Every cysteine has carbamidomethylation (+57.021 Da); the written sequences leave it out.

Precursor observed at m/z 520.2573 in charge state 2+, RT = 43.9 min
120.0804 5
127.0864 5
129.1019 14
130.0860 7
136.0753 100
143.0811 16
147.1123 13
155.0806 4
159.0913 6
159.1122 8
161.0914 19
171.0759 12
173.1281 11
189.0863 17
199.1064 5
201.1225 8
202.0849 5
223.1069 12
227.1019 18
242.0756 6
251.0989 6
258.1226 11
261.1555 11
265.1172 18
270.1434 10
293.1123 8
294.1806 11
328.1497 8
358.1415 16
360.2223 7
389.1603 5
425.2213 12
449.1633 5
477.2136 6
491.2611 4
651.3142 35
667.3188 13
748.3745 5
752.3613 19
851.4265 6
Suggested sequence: STVTPEMFK (secure)
Bonds covered: 6 of 8; Organism: Mus musculus; Precursor neutral mass: 1038.500 Da
Labelled peaks: 651.3142 = y5, 161.0914 = a2, 752.3613 = y6, 189.0863 = b2, 358.1415 = int(PEM), 129.1019 = y1-H2O, 147.1123 = y1, 425.2213 = y3, 171.0759 = b2-H2O, 294.1806 = y2, 270.1434 = b3-H2O, 328.1497 = int(TPE), 130.0860 = y1-NH3, 851.4265 = y7, 120.0804 = imm F

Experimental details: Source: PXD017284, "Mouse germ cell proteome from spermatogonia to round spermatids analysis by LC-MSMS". The biological material was derived from Mus musculus. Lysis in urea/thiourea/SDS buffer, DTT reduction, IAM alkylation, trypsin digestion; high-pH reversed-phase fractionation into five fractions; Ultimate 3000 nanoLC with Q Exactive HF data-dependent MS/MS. Recorded for this sample: material: male germ cells; fraction: fraction 2. Proteins were digested with trypsin. The fragmentation method was HCD, and the measurements were made on Q Exactive HF.